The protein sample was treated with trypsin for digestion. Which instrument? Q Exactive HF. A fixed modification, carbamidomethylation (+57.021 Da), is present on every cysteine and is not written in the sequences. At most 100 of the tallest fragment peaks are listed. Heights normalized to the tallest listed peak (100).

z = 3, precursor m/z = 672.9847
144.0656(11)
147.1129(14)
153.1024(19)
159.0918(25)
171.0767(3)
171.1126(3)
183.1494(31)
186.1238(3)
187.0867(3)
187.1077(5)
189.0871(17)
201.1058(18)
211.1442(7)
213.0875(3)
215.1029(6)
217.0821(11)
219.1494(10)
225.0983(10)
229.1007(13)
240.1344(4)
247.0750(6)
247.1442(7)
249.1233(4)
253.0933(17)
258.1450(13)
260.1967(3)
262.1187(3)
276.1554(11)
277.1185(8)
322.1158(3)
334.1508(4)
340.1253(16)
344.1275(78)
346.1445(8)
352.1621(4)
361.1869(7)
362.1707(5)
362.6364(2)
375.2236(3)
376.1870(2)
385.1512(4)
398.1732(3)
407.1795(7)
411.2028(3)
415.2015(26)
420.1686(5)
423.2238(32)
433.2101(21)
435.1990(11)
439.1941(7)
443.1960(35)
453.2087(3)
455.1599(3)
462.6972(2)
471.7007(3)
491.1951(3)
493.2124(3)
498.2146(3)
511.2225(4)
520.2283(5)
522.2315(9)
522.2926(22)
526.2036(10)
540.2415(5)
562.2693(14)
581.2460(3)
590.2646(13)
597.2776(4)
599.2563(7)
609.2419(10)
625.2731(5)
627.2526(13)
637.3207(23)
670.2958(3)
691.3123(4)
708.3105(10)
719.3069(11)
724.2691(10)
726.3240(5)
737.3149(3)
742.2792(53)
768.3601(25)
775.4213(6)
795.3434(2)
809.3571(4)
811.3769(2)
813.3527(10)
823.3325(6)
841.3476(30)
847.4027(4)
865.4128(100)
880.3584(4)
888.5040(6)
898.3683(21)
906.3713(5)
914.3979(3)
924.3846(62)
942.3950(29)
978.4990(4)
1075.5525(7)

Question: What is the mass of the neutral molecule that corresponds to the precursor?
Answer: First m/z − 1.00728, then × 3: 2015.932 Da.

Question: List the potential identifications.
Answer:
- DTWSHDVTPLPMDVFEK (high)

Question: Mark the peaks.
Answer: y1 = 147.1129, imm W = 159.0918, int. PL-28 = 183.1494, int. DV-28 = 187.1077, a2 = 189.0871, int. PM-28 = 201.1058, int. PL = 211.1442, int. DV = 215.1029, b2 = 217.0821, int. VF-28 = 219.1494, int. SH = 225.0983, int. PM = 229.1007, int. MD = 247.0750, int. VF = 247.1442, int. FE-28 = 249.1233, int. HD = 253.0933, y2-18 = 258.1450, y2 = 276.1554, int. FE = 277.1185, int. SHD-18 = 322.1158, int. SHD = 340.1253, int. PMD = 344.1275, int. MDV = 346.1445, int. HDV = 352.1621, int. DVF = 362.1707, b6-18^2 = 362.6364, int. VFE = 376.1870, b3-18 = 385.1512, y3 = 423.2238, y7^2 = 433.2101, int. SHDV = 439.1941, int. PMDV = 443.1960, int. HDVT = 453.2087, b8-18^2 = 462.6972, b8^2 = 471.7007, int. MDVF = 493.2124, b9-18^2 = 511.2225, b9^2 = 520.2283, y4 = 522.2926, int. WSHD = 526.2036, int. PMDVF = 590.2646, a5 = 599.2563, b5-18 = 609.2419, b5 = 627.2526, y5 = 637.3207, int. PMDVFE = 719.3069, b6-18 = 724.2691, b6 = 742.2792, y6 = 768.3601, a7 = 813.3527, b7-18 = 823.3325, b7 = 841.3476, y7-18 = 847.4027, y7 = 865.4128, a8 = 914.3979, b8-18 = 924.3846, b8 = 942.3950, y8 = 978.4990, y9 = 1075.5525

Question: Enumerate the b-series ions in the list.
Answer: b2, b5, b6, b7, b8 and b9.

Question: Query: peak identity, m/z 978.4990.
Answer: The identity of the m/z 978.4990 peak is y8: the last 8 residues (LPMDVFEK), charge 1+.

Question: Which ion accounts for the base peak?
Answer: m/z 865.4128 is due to y7, that is, the last 7 residues (PMDVFEK), charge 1+.

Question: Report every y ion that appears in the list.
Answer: y1, y2, y3, y4, y5, y6, y7, y8 and y9.